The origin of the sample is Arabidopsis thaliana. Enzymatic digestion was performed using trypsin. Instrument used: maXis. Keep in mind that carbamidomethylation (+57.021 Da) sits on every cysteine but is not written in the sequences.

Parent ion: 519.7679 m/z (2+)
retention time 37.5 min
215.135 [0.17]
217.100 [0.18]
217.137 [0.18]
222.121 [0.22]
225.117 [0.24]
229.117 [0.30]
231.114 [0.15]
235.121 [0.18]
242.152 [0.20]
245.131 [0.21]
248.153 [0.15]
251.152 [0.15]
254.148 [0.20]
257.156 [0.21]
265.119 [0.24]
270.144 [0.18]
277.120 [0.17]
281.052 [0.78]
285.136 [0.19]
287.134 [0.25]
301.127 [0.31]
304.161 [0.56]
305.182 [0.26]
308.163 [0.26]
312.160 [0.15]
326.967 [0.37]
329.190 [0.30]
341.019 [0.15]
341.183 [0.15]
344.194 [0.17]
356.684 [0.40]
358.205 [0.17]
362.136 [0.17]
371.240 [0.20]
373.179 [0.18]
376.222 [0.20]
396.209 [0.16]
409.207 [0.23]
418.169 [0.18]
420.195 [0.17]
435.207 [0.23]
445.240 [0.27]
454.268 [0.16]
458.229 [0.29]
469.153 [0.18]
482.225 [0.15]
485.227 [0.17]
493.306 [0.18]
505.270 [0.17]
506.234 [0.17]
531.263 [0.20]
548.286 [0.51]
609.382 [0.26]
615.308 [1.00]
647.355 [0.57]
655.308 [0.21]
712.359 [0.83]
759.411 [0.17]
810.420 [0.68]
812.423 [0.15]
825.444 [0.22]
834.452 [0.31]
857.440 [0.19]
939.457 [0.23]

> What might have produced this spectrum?
VEYVLMER - very high

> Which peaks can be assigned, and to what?
229.117	b2
287.134	y2-NH3
304.161	y2
376.222	int YVL
418.169	y3-NH3
435.207	y3
531.263	y4-NH3
548.286	y4
647.355	y5
810.420	y6
939.457	y7